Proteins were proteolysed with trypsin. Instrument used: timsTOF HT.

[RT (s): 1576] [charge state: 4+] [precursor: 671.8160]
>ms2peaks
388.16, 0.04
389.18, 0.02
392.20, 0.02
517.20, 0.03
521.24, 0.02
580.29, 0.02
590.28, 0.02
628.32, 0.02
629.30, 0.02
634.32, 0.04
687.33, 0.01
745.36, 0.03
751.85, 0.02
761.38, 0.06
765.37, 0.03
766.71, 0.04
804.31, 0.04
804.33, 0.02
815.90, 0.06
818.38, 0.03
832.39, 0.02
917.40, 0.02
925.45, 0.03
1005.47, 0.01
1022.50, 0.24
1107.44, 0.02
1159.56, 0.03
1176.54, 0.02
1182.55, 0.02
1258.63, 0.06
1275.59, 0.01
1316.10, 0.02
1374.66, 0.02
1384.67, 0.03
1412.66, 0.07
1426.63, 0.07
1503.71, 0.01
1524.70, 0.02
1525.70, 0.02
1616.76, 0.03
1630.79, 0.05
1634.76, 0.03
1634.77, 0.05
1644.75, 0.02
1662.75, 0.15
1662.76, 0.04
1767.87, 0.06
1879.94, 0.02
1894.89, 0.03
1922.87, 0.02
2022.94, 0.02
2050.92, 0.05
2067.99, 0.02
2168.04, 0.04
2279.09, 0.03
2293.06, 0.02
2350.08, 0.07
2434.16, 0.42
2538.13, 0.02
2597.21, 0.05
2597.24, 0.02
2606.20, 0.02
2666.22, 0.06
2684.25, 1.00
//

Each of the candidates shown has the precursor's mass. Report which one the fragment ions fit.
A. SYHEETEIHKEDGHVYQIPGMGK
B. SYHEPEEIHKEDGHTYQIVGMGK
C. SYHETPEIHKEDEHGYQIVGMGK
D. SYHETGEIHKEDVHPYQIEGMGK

The answer is D. Matched b and y ions: 9 for A, 9 for B, 9 for C and 29 for D.

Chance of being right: 99%
Peak annotations: 388.16 b3 | 389.18 internal PYQ | 392.20 y4 | 517.20 b4 | 521.24 y5 | 580.29 y10^2+ | 634.32 y6 | 687.33 y12^2+ | 745.36 y7-NH3 | 751.85 y13^2+ | 804.31 b7 | 815.90 y14^2+ | 917.40 b8 | 925.45 y8 | 1005.47 y9-NH3 | 1022.50 y9 | 1159.56 y10 | 1182.55 b10 | 1258.63 y11 | 1426.63 b12 | 1525.70 b13 | 1630.79 y14 | 1634.76 a14 | 1644.75 b14-H2O | 1662.75 b14 | 1767.87 y15 | 1922.87 b16 | 2022.94 a17 | 2050.92 b17 | 2168.04 y19 | 2279.09 y20-H2O | 2293.06 b19 | 2350.08 b20 | 2434.16 y21 | 2538.13 b22 | 2597.21 y22 | 2684.25 parent